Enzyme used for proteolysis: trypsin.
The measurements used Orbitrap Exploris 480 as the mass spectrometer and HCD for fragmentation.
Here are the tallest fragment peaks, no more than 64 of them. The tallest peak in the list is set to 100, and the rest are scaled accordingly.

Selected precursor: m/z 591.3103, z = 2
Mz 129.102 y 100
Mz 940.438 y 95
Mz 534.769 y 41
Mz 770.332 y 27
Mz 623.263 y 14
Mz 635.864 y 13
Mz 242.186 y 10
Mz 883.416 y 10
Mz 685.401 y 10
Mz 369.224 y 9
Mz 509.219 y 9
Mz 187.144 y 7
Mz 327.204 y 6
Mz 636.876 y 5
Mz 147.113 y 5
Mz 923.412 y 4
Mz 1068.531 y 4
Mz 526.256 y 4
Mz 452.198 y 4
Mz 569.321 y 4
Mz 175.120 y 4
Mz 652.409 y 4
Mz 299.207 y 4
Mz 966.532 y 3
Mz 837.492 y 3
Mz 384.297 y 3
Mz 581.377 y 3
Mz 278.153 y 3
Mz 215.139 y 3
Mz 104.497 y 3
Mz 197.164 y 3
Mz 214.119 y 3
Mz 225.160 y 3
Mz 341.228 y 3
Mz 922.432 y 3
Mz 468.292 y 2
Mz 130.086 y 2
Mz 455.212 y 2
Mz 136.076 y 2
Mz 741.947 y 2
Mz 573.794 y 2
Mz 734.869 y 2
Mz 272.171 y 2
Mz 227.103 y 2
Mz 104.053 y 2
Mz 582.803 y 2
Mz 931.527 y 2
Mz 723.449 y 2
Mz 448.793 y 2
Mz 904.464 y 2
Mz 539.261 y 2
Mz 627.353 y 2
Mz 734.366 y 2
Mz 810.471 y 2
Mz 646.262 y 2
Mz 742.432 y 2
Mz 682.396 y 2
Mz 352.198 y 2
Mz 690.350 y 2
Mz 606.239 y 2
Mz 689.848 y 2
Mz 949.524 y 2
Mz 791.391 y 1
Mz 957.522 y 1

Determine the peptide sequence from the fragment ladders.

Precursor m/z 591.3103 at 2+ works out to 1180.606 Da neutral mass.

y series read C-terminus first; origin at water plus a proton (19.018):
y1 147.113: +128.095 = K
y2 278.153: +131.040 = M
y ion 452.198: +174.045 = a gap, perhaps A + C, or S + S
y ion 509.219: +57.021 = G
y ion 623.263: +114.044 = N
y ion 770.332: +147.069 = F
y ion 883.416: +113.084 = L/I
y ion 940.438: +57.022 = G
y ion 1068.531: +128.093 = K
From the final y ion to the whole peptide (MH+): 113.08 = L/I

b ladder (N-terminus first), start = proton (1.007):
b2 242.186: +241.179 = a gap, perhaps K + L/I
b3 299.207: +57.021 = G
b ion 904.464: +605.257 = unidentified residues
Remaining mass between the last b ion and MH+ - H2O: 259.14 = a gap, perhaps K + M

Partial sequence: LKGLFNG<174.045>MK. L stands for leucine or isoleucine, which have the same mass.

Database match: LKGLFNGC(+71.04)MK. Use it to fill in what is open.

C(+71.04) accounts for the 174.045 gap (calc. 174.046).
Its calculated mass is 1180.610 Da, and the precursor gives 1180.606.

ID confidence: fairly confident, 90%
Fragment assignments: y1 = 147.113; y2 = 278.153; y3 = 452.198; y4 = 509.219; y5 = 623.263; y6 = 770.332; y7 = 883.416; y8 = 940.438; y9 = 1068.531; y9++ = 534.769; b2 = 242.186; b3 = 299.207; b8 = 904.464; y1-H2O = 129.102; y1-NH3 = 130.086; y5-NH3 = 606.239; y8-NH3 = 923.412; y9-NH3++ = 526.256; b2-NH3 = 225.160; precursor-NH3++ = 582.803; imm(M) = 104.053